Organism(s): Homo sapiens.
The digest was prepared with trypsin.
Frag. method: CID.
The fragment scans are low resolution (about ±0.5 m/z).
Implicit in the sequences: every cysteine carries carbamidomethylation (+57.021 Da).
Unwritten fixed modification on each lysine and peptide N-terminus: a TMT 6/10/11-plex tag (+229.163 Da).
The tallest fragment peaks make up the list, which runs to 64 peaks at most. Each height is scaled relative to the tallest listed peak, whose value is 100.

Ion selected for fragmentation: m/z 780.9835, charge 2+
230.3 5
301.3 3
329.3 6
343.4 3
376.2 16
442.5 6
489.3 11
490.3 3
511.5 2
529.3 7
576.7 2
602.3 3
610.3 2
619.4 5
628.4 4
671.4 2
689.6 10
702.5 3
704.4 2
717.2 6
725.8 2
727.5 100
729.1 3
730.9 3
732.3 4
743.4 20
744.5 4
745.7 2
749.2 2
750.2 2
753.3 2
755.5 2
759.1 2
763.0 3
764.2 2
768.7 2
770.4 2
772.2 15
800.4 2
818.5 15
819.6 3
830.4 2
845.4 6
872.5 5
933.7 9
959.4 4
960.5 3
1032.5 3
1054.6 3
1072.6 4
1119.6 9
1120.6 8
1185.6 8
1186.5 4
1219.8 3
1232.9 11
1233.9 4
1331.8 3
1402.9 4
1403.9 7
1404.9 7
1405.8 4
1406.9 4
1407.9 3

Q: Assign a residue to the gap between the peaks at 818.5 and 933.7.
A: The peaks are 115.2 apart, matching aspartate (D) with residue mass 115.0.

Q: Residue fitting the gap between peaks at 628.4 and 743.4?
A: Observed difference: 115.0. Matching residue: aspartate (D). Residue mass: 115.0.

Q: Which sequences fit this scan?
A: VLSVDESIIK
Estimated confidence: 0.99

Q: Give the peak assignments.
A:
a1: 301.3
b1: 329.3
y1: 376.2
b2: 442.5
y2: 489.3
y2 iso1: 490.3
b3: 529.3
y3: 602.3
b4-H2O: 610.3
b4: 628.4
y4: 689.6
b5: 743.4
b5 iso1: 744.5
precursor-H2O++: 772.2
y5-H2O: 800.4
y5: 818.5
y5 iso1: 819.6
b6: 872.5
y6: 933.7
y7: 1032.5
b8-H2O: 1054.6
b8: 1072.6
y8: 1119.6
b9: 1185.6
b9 iso1: 1186.5

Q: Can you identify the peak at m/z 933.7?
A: At m/z 933.7 the ion is y6, which denotes the last 6 residues (DESIIK), charge 1+.

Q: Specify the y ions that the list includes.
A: y1, y2, y3, y4, y5, y6, y7 and y8.

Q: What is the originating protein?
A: Anoctamin-6 (ANO6, Q4KMQ2), residues 167 to 176.